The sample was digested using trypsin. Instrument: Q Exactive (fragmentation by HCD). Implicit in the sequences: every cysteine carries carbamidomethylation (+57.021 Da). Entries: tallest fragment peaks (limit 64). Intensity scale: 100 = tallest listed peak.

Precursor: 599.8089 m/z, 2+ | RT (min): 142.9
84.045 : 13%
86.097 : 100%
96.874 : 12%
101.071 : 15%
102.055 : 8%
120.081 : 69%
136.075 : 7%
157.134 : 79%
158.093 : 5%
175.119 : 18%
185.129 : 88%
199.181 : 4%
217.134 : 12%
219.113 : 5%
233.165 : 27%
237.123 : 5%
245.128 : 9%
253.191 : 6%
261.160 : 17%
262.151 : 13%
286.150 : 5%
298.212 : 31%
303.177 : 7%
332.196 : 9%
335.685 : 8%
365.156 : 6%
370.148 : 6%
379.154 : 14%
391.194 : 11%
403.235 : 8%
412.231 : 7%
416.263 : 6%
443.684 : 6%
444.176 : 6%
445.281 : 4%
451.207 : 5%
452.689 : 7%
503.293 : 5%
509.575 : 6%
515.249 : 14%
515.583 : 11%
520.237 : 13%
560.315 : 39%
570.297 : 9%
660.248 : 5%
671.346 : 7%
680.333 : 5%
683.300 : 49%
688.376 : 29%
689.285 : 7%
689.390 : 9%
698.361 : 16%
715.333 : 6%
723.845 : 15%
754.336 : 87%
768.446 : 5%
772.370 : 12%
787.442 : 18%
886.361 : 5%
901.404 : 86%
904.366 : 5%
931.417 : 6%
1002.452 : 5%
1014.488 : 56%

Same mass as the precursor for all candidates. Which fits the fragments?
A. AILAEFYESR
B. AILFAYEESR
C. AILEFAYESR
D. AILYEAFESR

Answer: B
Series b and y, matched ions: 8 for A, 12 for B, 9 for C and 8 for D.

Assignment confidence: 0.99
Peak labels: 84.045 (imm(E-H2O)), 86.097 (imm(L/I)), 102.055 (imm(E)), 120.081 (imm(F)), 136.075 (imm(Y)), 157.134 (a2), 158.093 (y1-NH3), 175.119 (y1), 185.129 (b2), 219.113 (int FA), 233.165 (int LF-CO), 261.160 (int LF), 262.151 (y2), 298.212 (b3), 332.196 (int LFA), 391.194 (y3), 445.281 (b4), 451.207 (y7(2+)), 520.237 (y4), 683.300 (y5), 754.336 (y6), 901.404 (y7), 1014.488 (y8)